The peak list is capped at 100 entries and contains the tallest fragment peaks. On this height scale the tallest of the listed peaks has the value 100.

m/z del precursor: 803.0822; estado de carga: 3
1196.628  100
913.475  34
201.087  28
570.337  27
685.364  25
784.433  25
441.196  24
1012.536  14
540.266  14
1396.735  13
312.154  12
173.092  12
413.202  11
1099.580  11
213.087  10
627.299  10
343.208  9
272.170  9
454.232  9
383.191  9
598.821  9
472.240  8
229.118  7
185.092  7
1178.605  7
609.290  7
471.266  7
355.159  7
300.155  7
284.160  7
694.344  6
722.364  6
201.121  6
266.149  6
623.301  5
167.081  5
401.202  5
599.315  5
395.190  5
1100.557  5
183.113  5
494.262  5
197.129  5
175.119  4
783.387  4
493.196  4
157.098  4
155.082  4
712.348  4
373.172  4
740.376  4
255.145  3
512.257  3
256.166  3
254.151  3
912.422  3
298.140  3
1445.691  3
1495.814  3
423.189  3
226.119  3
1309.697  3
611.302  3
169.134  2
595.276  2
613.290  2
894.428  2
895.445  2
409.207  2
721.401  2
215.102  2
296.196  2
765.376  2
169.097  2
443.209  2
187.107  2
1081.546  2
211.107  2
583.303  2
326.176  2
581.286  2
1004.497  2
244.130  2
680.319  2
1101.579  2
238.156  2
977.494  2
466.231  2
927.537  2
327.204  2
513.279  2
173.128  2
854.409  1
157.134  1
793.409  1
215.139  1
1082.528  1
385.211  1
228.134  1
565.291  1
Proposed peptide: AEVTAPDVEVSLPSVEVDVQAPR, probability 0.99
Modifications: none
Chemical formula: C104H171N27O38
Calculated mass: 2406.2278 Da
Intensity explained: 78%
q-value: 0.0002
Measured neutral mass: 2406.225 Da
Fragment assignments: {"internal-PS-CO": 157.098, "internal-PS-H2O": 167.081, "internal-AP": 169.097, "a2": 173.092, "internal-VT-CO": 173.128, "y1": 175.119, "internal-VT-H2O": 183.113, "internal-PS": 185.092, "internal-VS": 187.107, "b2": 201.087, "internal-VT": 201.121, "internal-EV-H2O": 211.107, "internal-PD": 213.087, "internal-DV": 215.102, "internal-VQ": 228.134, "internal-EV": 229.118, "y2-NH3": 255.145, "internal-PSV-H2O": 266.149, "y2": 272.170, "internal-PSV": 284.160, "b3": 300.155, "internal-PDV": 312.154, "y3": 343.208, "b4-H2O": 383.191, "internal-SLPS": 385.211, "b4": 401.202, "internal-PSVE": 413.202, "internal-PDVE": 441.196, "b5-H2O": 454.232, "y4": 471.266, "b5": 472.240, "internal-PDVEV": 540.266, "y5": 570.337, "y11^2": 598.821, "internal-PDVEVS": 627.299, "y6": 685.364, "b8-H2O": 765.376, "b8": 783.387, "y7": 784.433, "b9-H2O": 894.428, "b9": 912.422, "y8": 913.475, "y9": 1012.536, "y10": 1099.580, "y11-H2O": 1178.605, "y11": 1196.628, "y12": 1309.697, "y13": 1396.735, "y14": 1495.814}

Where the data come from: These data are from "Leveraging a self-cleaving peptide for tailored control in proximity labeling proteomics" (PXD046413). Species: Homo sapiens. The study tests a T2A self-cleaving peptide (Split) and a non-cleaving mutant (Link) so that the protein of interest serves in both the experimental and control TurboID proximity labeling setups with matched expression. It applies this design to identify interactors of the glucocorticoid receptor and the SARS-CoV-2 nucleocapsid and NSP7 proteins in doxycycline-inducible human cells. Conditions of this sample: material: cells; extract: streptavidin pull-down of biotinylated proteins. Protease: trypsin. Instrument of acquisition: Q Exactive HF. Note that fragments of known charge are reported as if singly charged.